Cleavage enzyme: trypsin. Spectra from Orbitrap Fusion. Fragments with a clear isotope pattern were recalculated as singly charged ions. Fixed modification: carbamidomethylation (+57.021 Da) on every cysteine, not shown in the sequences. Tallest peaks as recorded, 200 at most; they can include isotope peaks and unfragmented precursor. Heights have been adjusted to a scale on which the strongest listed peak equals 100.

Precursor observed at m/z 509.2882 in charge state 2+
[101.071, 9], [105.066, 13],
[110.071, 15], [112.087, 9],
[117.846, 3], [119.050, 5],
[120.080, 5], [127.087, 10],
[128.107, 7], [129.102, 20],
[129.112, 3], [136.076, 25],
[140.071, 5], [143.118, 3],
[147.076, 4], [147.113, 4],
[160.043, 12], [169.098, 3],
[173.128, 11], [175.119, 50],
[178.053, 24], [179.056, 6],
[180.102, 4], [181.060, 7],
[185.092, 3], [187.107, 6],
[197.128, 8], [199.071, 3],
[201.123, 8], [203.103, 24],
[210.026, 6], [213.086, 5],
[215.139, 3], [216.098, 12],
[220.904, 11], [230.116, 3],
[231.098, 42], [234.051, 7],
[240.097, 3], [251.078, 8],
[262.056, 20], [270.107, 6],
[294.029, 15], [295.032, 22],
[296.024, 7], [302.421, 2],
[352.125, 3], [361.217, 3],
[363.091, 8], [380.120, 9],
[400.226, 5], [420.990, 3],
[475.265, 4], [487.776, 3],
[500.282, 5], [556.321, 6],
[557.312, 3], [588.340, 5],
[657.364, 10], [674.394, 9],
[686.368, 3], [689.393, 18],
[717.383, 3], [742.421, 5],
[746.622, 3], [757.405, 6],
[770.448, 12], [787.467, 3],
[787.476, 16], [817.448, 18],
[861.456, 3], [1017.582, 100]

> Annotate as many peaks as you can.
101.07 (imm Q) | 112.09 (imm R-NH3) | 129.11 (imm R) | 173.13 (a2) | 175.12 (y1) | 201.12 (b2) | 361.22 (y3) | 400.23 (y7-H2O++) | 475.27 (y4) | 500.28 (p-H2O++) | 588.34 (y5) | 657.36 (b6) | 689.39 (y6) | 817.45 (y7)

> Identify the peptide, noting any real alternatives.
VTQTLNVSR
Estimated confidence: confident, 99%

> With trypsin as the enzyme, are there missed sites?
No missed sites.

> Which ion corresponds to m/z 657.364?
mz=657.364; ion=b6; description=the first 6 residues (VTQTLN), charge 1+

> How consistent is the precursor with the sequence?
Error in ppm: +0.4 (calculated m/z 509.2880).

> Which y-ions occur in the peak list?
y1, y3, y4, y5, y6 and y7.